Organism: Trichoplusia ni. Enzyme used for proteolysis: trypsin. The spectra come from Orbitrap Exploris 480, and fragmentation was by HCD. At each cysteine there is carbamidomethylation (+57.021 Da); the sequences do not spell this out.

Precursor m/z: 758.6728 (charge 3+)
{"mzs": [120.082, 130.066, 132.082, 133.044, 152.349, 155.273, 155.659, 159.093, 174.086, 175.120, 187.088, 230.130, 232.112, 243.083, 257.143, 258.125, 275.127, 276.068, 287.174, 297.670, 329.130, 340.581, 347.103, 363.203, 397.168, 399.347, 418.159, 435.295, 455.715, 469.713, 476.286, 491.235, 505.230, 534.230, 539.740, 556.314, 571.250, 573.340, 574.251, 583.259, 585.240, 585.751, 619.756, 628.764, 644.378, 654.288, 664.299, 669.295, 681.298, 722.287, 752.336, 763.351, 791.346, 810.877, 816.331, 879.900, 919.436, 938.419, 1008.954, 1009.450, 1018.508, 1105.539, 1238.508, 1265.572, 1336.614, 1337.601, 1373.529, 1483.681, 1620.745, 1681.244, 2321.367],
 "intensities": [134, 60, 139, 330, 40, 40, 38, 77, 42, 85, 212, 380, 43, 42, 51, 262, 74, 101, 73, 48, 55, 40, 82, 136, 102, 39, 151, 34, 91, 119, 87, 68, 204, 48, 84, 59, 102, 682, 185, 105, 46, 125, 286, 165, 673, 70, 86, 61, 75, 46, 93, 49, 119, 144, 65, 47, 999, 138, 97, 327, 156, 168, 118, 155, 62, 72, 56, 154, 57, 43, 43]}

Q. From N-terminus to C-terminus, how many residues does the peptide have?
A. It has 19 residues.

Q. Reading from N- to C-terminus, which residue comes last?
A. Residue: arginine (R).

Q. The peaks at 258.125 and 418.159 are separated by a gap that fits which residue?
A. For a gap of 160.034, the match is cysteine (C) with carbamidomethylation, with residue mass 160.031.

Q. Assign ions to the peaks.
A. 175.12 = y1, 363.20 = y3, 476.29 = y4, 573.34 = y5, 287.17 = y5^2+, 644.38 = y6, 919.44 = y8, 1018.51 = y9, 1105.54 = y10, 1265.57 = y11, 1336.61 = y12, 1483.68 = y13, 1620.75 = y14, 810.88 = y14^2+, 1008.95 = y17^2+, 258.13 = b2, 418.16 = b3, 654.29 = b5, 791.35 = b6, 938.42 = b7, 469.71 = b7^2+, 1009.45 = b8, 505.23 = b8^2+, 585.24 = b9^2+, 628.76 = b10^2+, 556.31 = y5-NH3, 1238.51 = b10-H2O, 619.76 = b10-H2O^2+, 669.30 = b11-H2O^2+, 230.13 = a2, 763.35 = a6, 275.13 = internal-HH, 276.07 = internal-CD, 347.10 = internal-CDA, 397.17 = internal-CVH, 534.23 = internal-CVHH, 120.08 = imm. F, 133.04 = imm. C(cam), 159.09 = imm. W

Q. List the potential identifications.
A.
* AWCVHHFACSVCDAPLSTR | 0.99

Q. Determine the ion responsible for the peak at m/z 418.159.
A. Ion b3 is the peak at m/z 418.159: the first 3 residues (AWC), charge 1+.

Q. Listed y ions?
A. y1, y3, y4, y5, y6, y8, y9, y10, y11, y12, y13, y14 and y17.

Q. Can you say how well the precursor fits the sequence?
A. m/z (calc) = 758.6716; error = +1.6 ppm.

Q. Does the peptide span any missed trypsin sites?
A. Count: 0.